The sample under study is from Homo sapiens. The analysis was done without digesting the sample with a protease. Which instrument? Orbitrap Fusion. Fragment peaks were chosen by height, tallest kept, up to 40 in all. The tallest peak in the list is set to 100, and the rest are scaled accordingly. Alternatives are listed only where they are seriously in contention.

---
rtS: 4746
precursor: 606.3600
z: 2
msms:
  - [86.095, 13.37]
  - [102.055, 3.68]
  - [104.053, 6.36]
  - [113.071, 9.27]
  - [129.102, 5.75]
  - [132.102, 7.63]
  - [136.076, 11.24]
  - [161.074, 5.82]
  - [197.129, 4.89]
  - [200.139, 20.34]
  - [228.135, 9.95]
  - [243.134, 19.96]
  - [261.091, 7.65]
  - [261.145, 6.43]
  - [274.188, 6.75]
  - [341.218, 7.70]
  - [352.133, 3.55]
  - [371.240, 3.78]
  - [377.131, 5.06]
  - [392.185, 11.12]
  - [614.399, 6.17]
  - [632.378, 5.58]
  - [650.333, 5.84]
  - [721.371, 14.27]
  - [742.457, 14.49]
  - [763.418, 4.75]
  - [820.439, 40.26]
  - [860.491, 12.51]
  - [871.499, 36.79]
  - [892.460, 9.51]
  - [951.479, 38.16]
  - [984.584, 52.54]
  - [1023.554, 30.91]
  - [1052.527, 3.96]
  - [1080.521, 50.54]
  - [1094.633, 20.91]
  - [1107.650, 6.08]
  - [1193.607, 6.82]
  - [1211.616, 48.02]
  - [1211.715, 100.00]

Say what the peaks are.
y2 at 274.188, y5 at 614.399, y6 at 742.457, y7 at 871.499, y8 at 984.584, b2 at 228.135, b3 at 341.218, b9 at 1094.633, a2 at 200.139, prec at 1211.715, L/I immonium at 86.095, E immonium at 102.055

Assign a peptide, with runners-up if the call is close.
NLLEQNLIRV - 0.99
Another precursor seems to contribute: GMYGKIAVMEL [z=2] - y1 at 132.102, y2 at 261.145, b3 at 352.133, y3 at 392.185, b6 at 650.333, b7 at 721.371, b8 at 820.439, y8 at 860.491, b9 at 951.479, y9 at 1023.554, b10 at 1080.521